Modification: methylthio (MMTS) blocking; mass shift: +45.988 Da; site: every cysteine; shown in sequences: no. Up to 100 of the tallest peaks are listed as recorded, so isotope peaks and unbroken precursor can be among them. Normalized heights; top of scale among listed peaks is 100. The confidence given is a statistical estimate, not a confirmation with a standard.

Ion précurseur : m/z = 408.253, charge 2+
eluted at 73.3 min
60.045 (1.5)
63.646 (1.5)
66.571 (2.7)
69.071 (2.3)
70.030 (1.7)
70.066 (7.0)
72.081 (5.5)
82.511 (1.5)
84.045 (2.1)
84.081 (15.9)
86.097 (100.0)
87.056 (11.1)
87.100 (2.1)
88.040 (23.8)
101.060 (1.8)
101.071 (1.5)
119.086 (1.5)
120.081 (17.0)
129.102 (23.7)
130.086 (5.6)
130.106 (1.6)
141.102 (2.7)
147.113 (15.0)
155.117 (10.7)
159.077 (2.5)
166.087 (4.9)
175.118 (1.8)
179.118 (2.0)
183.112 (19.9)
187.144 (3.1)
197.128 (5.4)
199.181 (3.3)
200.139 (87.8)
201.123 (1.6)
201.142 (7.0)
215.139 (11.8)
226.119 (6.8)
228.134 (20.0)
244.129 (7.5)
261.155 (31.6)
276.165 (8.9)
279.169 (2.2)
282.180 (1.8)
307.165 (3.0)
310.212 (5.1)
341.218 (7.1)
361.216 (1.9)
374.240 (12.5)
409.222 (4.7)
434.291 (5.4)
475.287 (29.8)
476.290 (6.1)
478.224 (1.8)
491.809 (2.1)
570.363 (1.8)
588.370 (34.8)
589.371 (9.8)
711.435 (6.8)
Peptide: NLITLNK
Match confidence: 98%
Modifications: none
Monoisotopic mass: 814.4913 Da
From protein: Elongator complex protein 1 (IKI3, Q06706)
Measured neutral mass: 814.491 Da
Peak annotations: 147.113 [y1 +K]; 261.155 [y2 +N]; 374.240 [y3 +L]; 475.287 [y4 +T]; 588.370 [y5 +I]; 228.134 [b2 +NL]; 341.218 [b3 +I]; 129.102 [y1-H2O]; 130.086 [y1-NH3]; 244.129 [y2-NH3]; 570.363 [y5-H2O]; 87.056 [a1]; 200.139 [a2]; 187.144 [internal-IT-CO]; 197.128 [internal-IT-H2O]; 215.139 [internal-IT]; 84.081 [K-NH3 immonium]; 86.097 [L/I immonium]; 87.100 [L/I immonium isotope]; 130.106 [y1-H2O isotope]; 201.142 [a2 isotope]; 476.290 [y4 isotope]; 589.371 [y5 isotope]

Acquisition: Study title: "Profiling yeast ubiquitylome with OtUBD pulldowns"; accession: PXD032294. Sample organism: Saccharomyces cerevisiae. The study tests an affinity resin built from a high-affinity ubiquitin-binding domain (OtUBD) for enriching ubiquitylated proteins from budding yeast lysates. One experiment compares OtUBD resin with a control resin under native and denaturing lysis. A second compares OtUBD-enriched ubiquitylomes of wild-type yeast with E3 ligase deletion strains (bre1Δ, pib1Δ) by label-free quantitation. Experimental condition: material: whole cell lysate, affinity pulldown eluate; medium: YPD; time: mid-exponential phase. The proteins underwent trypsin digestion. The instrument was Q Exactive.